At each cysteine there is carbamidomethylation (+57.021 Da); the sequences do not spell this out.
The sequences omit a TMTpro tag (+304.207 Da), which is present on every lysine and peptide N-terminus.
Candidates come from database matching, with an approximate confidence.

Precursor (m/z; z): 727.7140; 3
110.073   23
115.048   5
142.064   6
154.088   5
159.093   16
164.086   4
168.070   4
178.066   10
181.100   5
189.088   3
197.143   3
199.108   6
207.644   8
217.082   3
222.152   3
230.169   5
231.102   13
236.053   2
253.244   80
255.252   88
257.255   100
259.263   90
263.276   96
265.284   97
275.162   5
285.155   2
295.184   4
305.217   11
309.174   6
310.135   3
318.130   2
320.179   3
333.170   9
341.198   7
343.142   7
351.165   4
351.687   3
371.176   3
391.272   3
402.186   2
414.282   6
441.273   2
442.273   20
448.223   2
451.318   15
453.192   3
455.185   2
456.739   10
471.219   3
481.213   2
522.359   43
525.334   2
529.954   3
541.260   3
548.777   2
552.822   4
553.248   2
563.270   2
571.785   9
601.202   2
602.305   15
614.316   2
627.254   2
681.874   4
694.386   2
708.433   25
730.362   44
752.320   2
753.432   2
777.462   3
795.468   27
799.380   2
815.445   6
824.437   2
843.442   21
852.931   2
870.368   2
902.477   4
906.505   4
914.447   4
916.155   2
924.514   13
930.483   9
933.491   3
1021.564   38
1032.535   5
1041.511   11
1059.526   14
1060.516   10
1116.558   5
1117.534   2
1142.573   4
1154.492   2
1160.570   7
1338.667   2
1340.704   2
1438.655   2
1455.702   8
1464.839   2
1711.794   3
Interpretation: HCQLSETPESWAK, 0.99
Precursor neutral mass: 2180.120 Da; Order not shown by the fragments: none
Assignments: 730.362 [b3], 522.359 [y2], 1021.564 [y6], 795.468 [y4], 708.433 [y3], 110.073 [imm H], 843.442 [b4], 442.273 [b1], 159.093 [imm W], 602.305 [b2], 451.318 [y1], 1059.526 [b6], 924.514 [y5], 1041.511 [b6-H2O], 305.217 [cleaved tag], 456.739 [b5-H2O^2], 930.483 [b5], 571.785 [b7-H2O^2], 1455.702 [b10-H2O], 1160.570 [b7], 414.282 [a1], 1142.573 [b7-H2O], 906.505 [y5-H2O], 777.462 [y4-H2O], 318.130 [int(SET)], 1338.667 [y9]

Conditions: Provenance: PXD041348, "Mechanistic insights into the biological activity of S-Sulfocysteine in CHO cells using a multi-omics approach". Sampled organism(s): Cricetulus griseus. Experimental condition: run type: fraction series; strain: CHO-K1 GS; material: cells; extract: tryptic peptides, high pH reversed-phase fraction; fraction: fraction 3. For digestion, trypsin was used. The data come from timsTOF Pro.